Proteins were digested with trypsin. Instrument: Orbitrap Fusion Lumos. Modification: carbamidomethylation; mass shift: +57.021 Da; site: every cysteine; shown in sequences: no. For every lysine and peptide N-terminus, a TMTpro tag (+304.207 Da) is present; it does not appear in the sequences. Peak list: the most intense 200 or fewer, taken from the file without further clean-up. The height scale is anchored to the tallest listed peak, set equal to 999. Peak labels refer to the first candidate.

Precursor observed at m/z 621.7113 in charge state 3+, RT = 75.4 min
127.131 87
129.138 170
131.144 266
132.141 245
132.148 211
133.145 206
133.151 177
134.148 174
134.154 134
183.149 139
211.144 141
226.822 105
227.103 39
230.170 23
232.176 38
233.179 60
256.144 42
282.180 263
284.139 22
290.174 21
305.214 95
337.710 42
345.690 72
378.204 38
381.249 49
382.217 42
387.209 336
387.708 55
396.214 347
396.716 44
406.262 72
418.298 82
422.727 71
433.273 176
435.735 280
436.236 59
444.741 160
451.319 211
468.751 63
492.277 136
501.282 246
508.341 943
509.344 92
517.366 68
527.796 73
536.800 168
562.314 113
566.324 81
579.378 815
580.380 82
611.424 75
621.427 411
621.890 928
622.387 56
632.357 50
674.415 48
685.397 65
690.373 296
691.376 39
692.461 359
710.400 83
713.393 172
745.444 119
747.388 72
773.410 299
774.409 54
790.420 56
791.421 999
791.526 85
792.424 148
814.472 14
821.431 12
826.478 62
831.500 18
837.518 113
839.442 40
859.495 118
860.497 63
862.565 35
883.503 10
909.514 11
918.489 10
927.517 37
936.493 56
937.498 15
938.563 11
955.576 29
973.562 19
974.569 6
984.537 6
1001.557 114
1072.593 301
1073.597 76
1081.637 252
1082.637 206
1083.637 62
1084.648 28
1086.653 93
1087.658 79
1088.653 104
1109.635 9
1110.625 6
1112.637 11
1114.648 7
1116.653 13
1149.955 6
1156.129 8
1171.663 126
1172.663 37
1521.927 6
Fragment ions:
- 451.32: y1
- 508.34: y2
- 579.38: y3
- 692.46: y4
- 791.53: y5
- 862.57: y6
- 433.27: b1
- 562.31: b2
- 690.37: b3
- 791.42: b4
- 1001.56: b6
- 1072.59: b7
- 1171.66: b8
- 773.41: b4-H2O
- 984.54: b6-NH3
- 973.56: a6
- 183.15: internal PL-CO
- 211.14: internal PL
- 282.18: internal PLA
- 381.25: internal PLAV
- 305.21: intact tag
- 127.13: reporter
- 129.14: reporter
- 131.14: reporter
- 132.14: reporter
- 132.15: reporter
- 133.15: reporter
- 133.15: reporter
- 134.15: reporter
- 134.15: reporter
- 509.34: y2 M+1
- 580.38: y3 M+1
- 691.38: b3 M+1
- 774.41: b4-H2O M+1
- 792.42: b4 M+1
- 974.57: a6 M+1
- 1073.60: b7 M+1
- 1172.66: b8 M+1
Suggested sequence: QEQTPLAVIAGK
Match probability: 99%
Molecular formula: C71[13C]14H145N17[15N]4O24; Intensity explained: 54%; Bond coverage: 10 of 11; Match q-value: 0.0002
Likely also present: GFGFITPEDGSK/3 at m/z 621.68, with b3 566.32, y4 710.40, b4 713.39, b5 826.48, y5 839.44, y6 936.49